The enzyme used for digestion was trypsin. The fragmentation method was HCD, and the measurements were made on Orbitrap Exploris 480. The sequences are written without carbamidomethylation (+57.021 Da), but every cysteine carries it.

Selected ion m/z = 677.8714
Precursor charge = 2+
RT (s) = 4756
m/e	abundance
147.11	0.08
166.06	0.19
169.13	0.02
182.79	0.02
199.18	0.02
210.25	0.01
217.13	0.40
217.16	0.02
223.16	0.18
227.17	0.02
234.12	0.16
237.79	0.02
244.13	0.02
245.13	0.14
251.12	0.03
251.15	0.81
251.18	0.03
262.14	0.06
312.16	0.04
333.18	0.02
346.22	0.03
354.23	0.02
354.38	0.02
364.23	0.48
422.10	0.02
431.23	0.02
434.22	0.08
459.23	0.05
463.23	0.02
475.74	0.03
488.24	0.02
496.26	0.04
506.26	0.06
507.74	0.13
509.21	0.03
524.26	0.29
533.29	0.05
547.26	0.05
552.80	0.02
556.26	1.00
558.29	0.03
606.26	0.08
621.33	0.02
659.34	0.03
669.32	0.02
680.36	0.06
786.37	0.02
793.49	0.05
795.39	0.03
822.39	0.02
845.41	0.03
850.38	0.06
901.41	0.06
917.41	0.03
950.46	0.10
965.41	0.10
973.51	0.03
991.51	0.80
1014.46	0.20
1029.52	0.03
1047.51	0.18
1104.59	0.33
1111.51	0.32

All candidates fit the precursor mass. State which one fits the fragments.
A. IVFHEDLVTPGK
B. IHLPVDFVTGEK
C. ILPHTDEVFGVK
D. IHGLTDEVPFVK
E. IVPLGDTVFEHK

Answer: B
Compare the matched b and y ions: 2 for A, 13 for B, 3 for C, 5 for D and 2 for E.

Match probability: 99%
Peaks accounted for: 147.11 y(1); 223.16 a(2); 251.15 b(2); 312.16 internal PVD; 333.18 y(3); 346.22 b(3)-H2O; 364.23 b(3); 434.22 y(4); 459.23 internal PVDF; 496.26 y(9)++; 533.29 y(5); 552.80 y(10)++; 558.29 internal PVDFV; 621.33 y(11)++; 659.34 internal PVDFVT; 680.36 y(6); 795.39 y(7); 973.51 y(9)-H2O; 991.51 y(9); 1104.59 y(10)